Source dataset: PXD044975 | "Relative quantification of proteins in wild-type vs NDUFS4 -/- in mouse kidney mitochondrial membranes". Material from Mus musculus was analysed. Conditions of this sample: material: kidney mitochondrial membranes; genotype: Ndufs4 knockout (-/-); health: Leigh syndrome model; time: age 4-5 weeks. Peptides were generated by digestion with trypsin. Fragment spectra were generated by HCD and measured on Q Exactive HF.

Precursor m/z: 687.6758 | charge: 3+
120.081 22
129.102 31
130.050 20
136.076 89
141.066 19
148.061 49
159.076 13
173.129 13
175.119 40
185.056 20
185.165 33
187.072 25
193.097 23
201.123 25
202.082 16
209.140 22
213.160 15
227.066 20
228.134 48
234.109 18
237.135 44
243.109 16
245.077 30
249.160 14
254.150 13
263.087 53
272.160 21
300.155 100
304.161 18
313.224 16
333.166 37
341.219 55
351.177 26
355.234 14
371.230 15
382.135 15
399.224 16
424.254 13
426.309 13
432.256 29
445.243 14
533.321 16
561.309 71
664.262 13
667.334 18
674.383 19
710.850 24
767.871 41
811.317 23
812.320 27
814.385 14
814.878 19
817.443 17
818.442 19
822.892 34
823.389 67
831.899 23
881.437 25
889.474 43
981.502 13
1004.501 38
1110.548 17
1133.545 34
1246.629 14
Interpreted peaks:
175.119  y1
304.161  y2
432.256  y3
674.383  y5
889.474  y7
445.243  y7++
1004.501  y8
1133.545  y9
1246.629  y10
667.334  y11++
710.850  y12++
767.871  y13++
831.899  y14++
881.437  y15++
187.072  b2
300.155  b3
399.224  b4
822.892  y14-H2O++
823.389  y14-NH3++
159.076  a2
272.160  a3
371.230  a4
173.129  int SL-CO
185.165  int IV-CO
201.123  int SL
202.082  int NS
213.160  int IV
227.066  int ED-H2O
228.134  int VQ
243.109  int QN
245.077  int ED
341.219  int IVQ
Leading candidate: ADIVQNSSLEDSQIEKER
Chance of being right: 99%
Modifications: none | Monoisotopic mass: 2060.0022 Da | Error: +1.6 ppm | Share of listed intensity explained: 54% | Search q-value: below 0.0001 | From protein: Cytochrome b-c1 complex subunit 1, mitochondrial (Uqcrc1, Q9CZ13) | Protein positions: 148-165 | Cleavage: one end was not made by the enzyme